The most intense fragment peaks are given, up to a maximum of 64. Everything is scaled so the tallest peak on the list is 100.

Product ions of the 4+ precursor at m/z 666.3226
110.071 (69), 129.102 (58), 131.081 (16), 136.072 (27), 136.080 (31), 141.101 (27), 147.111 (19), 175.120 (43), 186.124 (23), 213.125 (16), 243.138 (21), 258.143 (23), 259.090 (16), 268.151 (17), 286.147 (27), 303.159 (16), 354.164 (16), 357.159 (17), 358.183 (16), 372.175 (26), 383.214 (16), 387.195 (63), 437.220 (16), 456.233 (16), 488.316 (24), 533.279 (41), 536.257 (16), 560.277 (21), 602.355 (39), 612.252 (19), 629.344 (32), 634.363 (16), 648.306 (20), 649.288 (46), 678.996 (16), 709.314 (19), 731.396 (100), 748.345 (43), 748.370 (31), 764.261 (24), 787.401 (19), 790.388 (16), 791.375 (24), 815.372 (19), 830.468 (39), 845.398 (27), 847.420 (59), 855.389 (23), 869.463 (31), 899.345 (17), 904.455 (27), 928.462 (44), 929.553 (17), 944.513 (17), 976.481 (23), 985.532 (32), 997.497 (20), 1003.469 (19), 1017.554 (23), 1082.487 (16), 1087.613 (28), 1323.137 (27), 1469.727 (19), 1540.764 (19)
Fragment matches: [(175.120, "y1 +R"), (488.316, "y4 +TVL"), (602.355, "y5 +N"), (731.396, "y6 +E"), (997.497, "y8 +EH"), (1540.764, "y13"), (845.398, "y21³⁺"), (258.143, "b2 +KE"), (387.195, "b3 +E"), (928.462, "b8"), (354.164, "EEL-H2O internal"), (372.175, "EEL internal"), (110.071, "imm. H")]
Putative IDs: {"KEELEEVAH(cam)ELAETEHENTVLR": "10%", "KEELE(cam)EVAHELAETEHENTVLR": "5%", "KEELEE(cam)VAHELAETEHENTVLR": "5%", "KEE(cam)LEEVAHELAETEHENTVLR": "5%", "other": "75%"}
Measured neutral mass: 2661.261 Da

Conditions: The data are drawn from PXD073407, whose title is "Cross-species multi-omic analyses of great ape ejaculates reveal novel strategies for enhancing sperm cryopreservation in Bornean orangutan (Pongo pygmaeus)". Organisms in this study: Pan troglodytes and Pongo pygmaeus. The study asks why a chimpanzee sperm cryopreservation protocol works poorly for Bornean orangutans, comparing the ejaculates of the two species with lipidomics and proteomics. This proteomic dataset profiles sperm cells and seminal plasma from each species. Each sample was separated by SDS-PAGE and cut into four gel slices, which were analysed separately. Experimental condition: material: sperm cells. Digestion: trypsin. Data acquired on Orbitrap Fusion.